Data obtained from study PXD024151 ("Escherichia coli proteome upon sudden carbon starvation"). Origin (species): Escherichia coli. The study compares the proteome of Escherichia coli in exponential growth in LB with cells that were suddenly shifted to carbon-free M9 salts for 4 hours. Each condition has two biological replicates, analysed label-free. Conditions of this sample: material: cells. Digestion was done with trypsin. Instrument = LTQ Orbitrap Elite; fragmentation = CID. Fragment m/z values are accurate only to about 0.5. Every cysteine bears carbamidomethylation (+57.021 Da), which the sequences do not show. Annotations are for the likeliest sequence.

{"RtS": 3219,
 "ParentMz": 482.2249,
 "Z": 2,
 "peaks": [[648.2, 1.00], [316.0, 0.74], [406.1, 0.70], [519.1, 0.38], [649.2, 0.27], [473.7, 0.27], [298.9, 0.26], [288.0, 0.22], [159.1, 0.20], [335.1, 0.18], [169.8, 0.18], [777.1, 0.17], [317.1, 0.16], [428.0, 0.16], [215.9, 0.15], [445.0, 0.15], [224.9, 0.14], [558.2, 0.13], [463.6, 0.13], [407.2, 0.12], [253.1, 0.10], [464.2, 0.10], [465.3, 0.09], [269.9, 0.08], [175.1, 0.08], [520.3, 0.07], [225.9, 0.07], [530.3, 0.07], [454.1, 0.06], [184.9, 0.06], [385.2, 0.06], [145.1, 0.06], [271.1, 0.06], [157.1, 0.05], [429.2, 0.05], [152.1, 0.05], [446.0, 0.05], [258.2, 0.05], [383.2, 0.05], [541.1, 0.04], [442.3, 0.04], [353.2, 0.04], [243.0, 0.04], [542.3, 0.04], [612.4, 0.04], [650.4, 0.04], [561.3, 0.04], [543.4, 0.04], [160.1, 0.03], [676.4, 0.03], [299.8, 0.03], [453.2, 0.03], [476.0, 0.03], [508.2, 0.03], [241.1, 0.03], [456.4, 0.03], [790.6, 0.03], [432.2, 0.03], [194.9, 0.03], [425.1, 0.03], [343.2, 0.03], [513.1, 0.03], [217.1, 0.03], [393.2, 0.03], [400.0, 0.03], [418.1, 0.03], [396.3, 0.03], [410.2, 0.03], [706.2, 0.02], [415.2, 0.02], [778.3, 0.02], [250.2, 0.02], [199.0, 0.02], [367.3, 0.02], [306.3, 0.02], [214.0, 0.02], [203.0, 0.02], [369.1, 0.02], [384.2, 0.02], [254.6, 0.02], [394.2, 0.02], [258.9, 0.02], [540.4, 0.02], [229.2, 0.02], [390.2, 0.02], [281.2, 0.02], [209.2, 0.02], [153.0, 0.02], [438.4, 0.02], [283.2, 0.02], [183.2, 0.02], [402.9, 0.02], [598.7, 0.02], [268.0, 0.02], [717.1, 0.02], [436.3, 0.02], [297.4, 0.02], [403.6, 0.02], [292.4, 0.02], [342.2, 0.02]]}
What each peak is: 175.1 (y1 +R), 335.1 (y2 +C), 406.1 (y3 +A), 519.1 (y4 +I), 648.2 (y5 +E), 316.0 (b2 +WE), 445.0 (b3 +E), 558.2 (b4 +I), 157.1 (y1-H2O), 428.0 (b3-NH3), 288.0 (a2), 407.2 (y3 13C), 429.2 (b3-NH3 13C), 446.0 (b3 13C), 520.3 (y4 13C), 649.2 (y5 13C)
Proposed sequence: WEEIACR [high, 99%]
Theoretical neutral mass: 962.4280 Da | Bonds covered: 5 of 6 | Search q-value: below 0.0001 | Protein match: Epimerase family protein YfcH (yfcH, P77775) | Position in protein: 144-150 | Protein's organism: Escherichia coli | Measured neutral mass: 962.435 Da | Residues the ladder does not order: W1-E2